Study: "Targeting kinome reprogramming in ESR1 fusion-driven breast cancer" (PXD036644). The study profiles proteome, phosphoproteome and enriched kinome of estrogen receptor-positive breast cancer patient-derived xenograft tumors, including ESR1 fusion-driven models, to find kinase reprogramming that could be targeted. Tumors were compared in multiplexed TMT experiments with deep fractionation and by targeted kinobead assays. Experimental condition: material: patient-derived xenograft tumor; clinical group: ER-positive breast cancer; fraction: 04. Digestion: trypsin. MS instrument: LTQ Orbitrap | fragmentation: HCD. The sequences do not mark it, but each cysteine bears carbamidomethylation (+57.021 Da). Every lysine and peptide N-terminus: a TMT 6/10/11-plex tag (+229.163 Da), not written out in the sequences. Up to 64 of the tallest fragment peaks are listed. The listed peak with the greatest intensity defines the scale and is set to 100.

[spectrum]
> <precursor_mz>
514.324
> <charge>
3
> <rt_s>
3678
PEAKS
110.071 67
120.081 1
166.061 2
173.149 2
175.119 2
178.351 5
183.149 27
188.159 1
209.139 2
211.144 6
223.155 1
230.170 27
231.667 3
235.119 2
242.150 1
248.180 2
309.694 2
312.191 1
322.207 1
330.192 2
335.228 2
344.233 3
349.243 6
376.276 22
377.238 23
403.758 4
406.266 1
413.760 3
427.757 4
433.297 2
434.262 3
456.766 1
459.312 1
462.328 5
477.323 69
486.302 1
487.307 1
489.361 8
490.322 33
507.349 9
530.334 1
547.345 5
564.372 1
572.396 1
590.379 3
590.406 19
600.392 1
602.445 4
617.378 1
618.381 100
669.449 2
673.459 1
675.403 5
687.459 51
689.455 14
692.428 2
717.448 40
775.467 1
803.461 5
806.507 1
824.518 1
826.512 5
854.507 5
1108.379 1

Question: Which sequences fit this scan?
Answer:
1) FIQVHPITK	0.99

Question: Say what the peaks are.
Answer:
- 110.071: immonium H
- 120.081: immonium F
- 183.149: int. PI-CO
- 211.144: int. PI
- 230.170: whole tag
- 235.119: int. HP
- 242.150: int. IQ
- 312.191: int. PIT
- 335.228: y4-H2O^2
- 344.233: y4^2
- 349.243: a1
- 376.276: y1
- 377.238: b1
- 403.758: y5-H2O^2
- 427.757: b5^2
- 459.312: y2-H2O
- 462.328: a2
- 477.323: y2
- 490.322: b2
- 572.396: y3-H2O
- 590.406: y3
- 618.381: b3
- 669.449: y4-H2O
- 687.459: y4
- 689.455: a4
- 717.448: b4
- 806.507: y5-H2O
- 824.518: y5
- 826.512: a5
- 854.507: b5
Apparently also in the isolation window: GFLQQHILK, 3+, precursor 514.66. Ions: b2 434.262, y2 489.361, b3 547.345, y3 602.445, b4 675.403, b5 803.461